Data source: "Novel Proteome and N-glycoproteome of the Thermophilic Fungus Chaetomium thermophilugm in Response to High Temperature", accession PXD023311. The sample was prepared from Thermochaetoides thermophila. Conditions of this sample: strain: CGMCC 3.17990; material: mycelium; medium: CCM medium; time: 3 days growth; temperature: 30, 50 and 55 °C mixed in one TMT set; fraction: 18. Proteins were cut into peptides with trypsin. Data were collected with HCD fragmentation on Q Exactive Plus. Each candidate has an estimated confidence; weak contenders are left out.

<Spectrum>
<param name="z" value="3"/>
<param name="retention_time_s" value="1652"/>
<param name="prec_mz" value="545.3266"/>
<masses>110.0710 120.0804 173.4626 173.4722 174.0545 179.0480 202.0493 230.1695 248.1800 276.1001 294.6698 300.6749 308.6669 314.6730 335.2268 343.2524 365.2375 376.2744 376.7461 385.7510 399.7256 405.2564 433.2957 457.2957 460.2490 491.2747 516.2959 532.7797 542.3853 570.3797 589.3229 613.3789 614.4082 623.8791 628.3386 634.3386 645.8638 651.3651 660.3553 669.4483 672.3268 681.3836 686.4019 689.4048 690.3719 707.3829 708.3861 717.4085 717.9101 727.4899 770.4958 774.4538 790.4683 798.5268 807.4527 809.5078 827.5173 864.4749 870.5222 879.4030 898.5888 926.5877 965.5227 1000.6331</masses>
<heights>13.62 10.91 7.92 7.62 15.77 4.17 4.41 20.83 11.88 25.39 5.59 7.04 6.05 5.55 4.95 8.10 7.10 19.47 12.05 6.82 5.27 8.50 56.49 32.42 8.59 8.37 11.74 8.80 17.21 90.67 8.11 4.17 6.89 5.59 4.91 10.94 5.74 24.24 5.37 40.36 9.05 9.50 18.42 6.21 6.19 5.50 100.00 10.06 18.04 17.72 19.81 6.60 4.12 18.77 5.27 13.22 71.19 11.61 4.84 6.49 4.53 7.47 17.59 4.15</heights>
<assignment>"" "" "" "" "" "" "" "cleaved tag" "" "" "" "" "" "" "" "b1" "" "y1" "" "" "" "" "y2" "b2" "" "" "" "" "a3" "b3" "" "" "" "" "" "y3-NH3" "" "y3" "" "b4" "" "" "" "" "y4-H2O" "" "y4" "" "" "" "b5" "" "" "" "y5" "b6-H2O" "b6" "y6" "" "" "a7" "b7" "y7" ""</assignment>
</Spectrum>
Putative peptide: (+229.16)-INIVTGVGW(+31.99)GK(+229.16)
Chance of being right: 0.90
Chemical formula: C69[13C]8H126N16[15N]2O20
Matched intensity: 60%
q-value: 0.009
Source protein: Beta-glucosidase cel3A (CTHT_0064940, G0SG40)
Protein positions: 56-66